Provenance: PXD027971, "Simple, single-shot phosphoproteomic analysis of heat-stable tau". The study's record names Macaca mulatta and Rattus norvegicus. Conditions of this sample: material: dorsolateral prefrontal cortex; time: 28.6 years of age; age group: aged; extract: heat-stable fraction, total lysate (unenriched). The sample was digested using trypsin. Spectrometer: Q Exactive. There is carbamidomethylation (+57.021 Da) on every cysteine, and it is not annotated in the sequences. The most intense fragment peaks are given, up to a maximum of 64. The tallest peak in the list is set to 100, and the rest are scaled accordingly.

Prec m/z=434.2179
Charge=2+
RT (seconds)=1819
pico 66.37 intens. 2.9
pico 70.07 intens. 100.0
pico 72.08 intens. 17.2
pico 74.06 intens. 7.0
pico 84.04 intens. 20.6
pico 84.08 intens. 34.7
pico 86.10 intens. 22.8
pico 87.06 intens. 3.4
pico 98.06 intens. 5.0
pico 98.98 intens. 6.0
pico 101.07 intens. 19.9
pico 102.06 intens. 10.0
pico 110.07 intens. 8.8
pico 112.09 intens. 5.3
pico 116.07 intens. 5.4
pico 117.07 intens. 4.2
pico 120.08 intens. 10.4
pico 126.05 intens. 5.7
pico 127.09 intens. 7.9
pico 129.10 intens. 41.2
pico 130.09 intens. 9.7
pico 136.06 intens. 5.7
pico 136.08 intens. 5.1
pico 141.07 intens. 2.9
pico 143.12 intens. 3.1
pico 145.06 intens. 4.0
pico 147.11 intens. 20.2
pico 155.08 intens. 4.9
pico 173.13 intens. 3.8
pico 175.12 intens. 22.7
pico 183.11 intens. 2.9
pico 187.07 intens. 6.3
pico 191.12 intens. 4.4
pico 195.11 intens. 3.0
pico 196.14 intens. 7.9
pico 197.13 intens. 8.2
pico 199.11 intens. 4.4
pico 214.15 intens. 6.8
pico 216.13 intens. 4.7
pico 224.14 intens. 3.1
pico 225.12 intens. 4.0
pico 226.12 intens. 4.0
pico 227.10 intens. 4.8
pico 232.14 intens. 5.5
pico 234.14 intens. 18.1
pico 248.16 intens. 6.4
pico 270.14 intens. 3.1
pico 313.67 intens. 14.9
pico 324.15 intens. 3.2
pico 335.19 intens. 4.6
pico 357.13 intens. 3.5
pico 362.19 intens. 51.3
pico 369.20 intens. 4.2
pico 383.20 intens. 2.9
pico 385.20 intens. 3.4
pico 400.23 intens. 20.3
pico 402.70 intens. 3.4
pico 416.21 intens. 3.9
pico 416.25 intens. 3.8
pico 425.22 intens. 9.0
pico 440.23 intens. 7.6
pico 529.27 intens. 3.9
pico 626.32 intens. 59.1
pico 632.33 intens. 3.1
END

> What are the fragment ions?
y1	175.12
y3	400.23
y4	529.27
y5	626.32
y5^2+	313.67
y6^2+	362.19
b2	145.06
y3-17	383.20
a2	117.07
precursor-18^2+	425.22
GP-28 internal	127.09
GP internal	155.08
PP internal	195.11
PE-28 internal	199.11
PQ internal	226.12
PE internal	227.10
PPE internal	324.15
immonium P	70.07
immonium E-18	84.04
immonium Q	101.07
immonium E	102.06
immonium R-17	112.09

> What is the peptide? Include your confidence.
SGPPEPQR, 98%

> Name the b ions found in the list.
b2.

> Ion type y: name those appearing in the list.
y1, y3, y4, y5 and y6.

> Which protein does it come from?
WAS/WASL-interacting protein family member 1 (WIPF1, A0A5F8A7L2, Macaca mulatta), residues 185 to 192.